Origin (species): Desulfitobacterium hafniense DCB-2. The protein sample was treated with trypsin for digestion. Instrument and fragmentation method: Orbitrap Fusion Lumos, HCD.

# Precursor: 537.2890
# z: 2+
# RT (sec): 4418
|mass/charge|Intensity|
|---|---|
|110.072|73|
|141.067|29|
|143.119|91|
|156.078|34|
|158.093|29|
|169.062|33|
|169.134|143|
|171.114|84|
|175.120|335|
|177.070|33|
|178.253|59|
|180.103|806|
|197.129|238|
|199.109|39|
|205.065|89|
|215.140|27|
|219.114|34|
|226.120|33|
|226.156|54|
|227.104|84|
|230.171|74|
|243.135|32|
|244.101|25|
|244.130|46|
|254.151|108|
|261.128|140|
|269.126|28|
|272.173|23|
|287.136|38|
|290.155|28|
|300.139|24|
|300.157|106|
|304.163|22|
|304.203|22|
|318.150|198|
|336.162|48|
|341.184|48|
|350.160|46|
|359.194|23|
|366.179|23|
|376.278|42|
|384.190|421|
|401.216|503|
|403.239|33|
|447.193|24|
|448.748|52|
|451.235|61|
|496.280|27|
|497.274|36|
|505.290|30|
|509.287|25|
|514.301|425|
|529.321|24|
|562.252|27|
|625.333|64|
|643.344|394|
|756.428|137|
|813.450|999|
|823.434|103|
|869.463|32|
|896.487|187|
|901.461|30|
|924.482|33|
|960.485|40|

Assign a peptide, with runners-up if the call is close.
LM[+15.9949]GLEIPER
P(correct): 99%

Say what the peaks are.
[(143.119, "int(GL-CO)"), (158.093, "y1-NH3"), (171.114, "int(GL)"), (175.120, "y1"), (177.070, "int(M[+15.9949]G-CO)"), (197.129, "b2-CH4SO"), (199.109, "int(PE-CO)"), (205.065, "int(M[+15.9949]G)"), (215.140, "int(LE-CO)"), (227.104, "int(PE)"), (243.135, "int(LE)"), (254.151, "b3-CH4SO"), (261.128, "b2"), (287.136, "y2-NH3"), (290.155, "a3"), (300.139, "b3-H2O"), (300.157, "int(GLE)"), (304.163, "y2"), (318.150, "b3"), (384.190, "y3-NH3"), (401.216, "y3"), (447.193, "int(M[+15.9949]GLE)"), (496.280, "b5-CH4SO"), (497.274, "y4-NH3"), (505.290, "p-CH4SO++"), (514.301, "y4"), (625.333, "y5-H2O"), (643.344, "y5"), (756.428, "y6"), (813.450, "y7"), (896.487, "y8-CH4SO"), (960.485, "y8")]

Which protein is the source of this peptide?
NADH-quinone oxidoreductase subunit D (nuoD, Q24UB8), residues 90 to 98.